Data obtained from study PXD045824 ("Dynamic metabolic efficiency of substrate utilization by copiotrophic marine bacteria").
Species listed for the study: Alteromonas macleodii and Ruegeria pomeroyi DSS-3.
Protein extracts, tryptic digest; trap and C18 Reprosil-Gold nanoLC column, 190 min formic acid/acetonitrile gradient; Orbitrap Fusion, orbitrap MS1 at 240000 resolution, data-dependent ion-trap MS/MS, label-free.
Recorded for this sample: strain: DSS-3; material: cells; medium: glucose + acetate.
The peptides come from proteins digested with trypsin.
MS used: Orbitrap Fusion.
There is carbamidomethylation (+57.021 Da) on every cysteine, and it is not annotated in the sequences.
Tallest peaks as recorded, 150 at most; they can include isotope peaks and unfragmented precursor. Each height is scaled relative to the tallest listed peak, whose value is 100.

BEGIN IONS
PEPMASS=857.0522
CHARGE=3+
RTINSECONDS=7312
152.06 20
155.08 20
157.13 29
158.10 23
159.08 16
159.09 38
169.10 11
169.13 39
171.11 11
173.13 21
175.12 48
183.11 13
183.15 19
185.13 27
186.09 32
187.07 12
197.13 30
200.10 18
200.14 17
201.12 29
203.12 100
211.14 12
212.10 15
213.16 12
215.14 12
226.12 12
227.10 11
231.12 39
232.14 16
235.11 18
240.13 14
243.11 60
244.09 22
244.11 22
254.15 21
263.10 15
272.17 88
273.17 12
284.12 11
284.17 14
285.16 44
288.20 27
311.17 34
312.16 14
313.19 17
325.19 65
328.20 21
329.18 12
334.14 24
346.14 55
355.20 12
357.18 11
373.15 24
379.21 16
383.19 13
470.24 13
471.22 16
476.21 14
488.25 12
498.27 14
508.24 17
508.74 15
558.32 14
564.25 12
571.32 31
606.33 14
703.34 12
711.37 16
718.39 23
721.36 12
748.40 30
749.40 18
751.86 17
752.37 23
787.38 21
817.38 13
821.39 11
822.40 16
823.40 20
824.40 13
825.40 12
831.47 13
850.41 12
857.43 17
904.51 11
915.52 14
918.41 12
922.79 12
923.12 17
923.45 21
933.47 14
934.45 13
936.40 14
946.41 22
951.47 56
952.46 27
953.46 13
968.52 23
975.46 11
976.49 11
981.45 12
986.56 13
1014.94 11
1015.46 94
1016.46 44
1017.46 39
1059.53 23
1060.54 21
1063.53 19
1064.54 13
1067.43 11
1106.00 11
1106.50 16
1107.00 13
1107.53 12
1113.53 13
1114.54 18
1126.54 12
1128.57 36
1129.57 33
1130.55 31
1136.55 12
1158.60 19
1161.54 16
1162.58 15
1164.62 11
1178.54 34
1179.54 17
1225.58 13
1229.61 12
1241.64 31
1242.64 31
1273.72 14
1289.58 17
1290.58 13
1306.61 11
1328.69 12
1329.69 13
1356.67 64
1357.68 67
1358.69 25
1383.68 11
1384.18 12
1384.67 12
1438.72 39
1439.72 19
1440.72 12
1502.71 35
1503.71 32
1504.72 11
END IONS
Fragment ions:
284.17	y2
470.24	y4
787.38	y7
918.41	y8
1015.46	y9
508.24	y9^2
1178.54	y10
703.34	y12^2
1502.71	y13
751.86	y13^2
817.38	y14^2
231.12	b2
346.14	b3
564.25	b5
936.40	b8
1067.43	b9
951.47	y9-64
1114.54	y10-64
203.12	a2
325.19	internal PVQ
334.14	internal DFA
373.15	internal GWE
488.25	internal PVQY
159.09	W immonium
508.74	y9^2 13C
952.46	y9-64 13C
953.46	y9-64 13C2
1016.46	y9 13C
1179.54	y10 13C
1503.71	y13 13C
1504.72	y13 13C2
Putative IDs:
- MVDFAGWEMPVQYPMGIM(+15.99)GEHK | 85%
Formula: C115H169N27O32S4
Calculated monoisotopic mass: 2568.1310 Da
Intensity explained: 28%
Cleavages seen: 12 of 21
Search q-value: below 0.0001
Protein match: aminomethyltransferase (gcvT, Q5LLH0)
Location: 21-42
Stretches of unproven order: M1-V2, F4-A5, G6-E8, V11-Q12, G16-M18, G19-E20, H21-K22